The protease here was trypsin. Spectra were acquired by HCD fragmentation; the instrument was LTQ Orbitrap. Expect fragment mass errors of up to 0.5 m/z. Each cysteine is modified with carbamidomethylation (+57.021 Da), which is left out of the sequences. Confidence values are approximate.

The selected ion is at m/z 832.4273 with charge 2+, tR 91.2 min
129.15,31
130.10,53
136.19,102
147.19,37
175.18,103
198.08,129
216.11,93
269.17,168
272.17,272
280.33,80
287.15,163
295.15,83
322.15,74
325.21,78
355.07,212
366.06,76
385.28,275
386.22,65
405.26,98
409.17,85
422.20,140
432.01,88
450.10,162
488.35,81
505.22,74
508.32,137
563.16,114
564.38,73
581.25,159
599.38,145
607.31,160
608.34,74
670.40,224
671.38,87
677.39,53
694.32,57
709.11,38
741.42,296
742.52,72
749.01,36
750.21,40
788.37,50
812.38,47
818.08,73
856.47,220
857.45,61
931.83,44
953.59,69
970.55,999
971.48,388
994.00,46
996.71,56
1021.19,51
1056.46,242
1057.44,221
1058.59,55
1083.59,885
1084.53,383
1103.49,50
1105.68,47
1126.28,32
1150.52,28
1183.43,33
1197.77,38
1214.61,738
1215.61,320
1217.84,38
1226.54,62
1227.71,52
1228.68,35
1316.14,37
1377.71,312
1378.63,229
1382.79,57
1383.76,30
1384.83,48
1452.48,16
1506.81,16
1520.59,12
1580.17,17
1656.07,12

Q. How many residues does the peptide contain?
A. The peptide is 16 residues long.

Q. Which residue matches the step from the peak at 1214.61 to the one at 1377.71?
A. Gap of 163.10 observed, consistent with residue mass 163.06 for tyrosine (Y).

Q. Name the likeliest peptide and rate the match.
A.
1. AGSAYMINDAATILPR: near certain

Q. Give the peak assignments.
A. 175.18: y1 | 272.17: y2 | 385.28: y3 | 599.38: y5 | 670.40: y6 | 741.42: y7 | 856.47: y8 | 970.55: y9 | 1083.59: y10 | 1214.61: y11 | 1377.71: y12 | 129.15: b2 | 216.11: b3 | 287.15: b4 | 450.10: b5 | 581.25: b6 | 694.32: b7 | 953.59: y9-NH3 | 1197.77: y11-NH3 | 198.08: b3-H2O | 269.17: b4-H2O | 563.16: b6-H2O | 422.20: a5 | 136.19: imm. Y | 386.22: y3 M+1 | 671.38: y6 M+1 | 742.52: y7 M+1 | 857.45: y8 M+1 | 971.48: y9 M+1 | 1084.53: y10 M+1 | 1215.61: y11 M+1 | 1378.63: y12 M+1

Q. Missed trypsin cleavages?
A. Zero missed sites.

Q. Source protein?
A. Vitellogenin 2 (vtg2, Q1MTC4), residues 645 to 660; the same sequence is also encoded elsewhere (other genes: 6).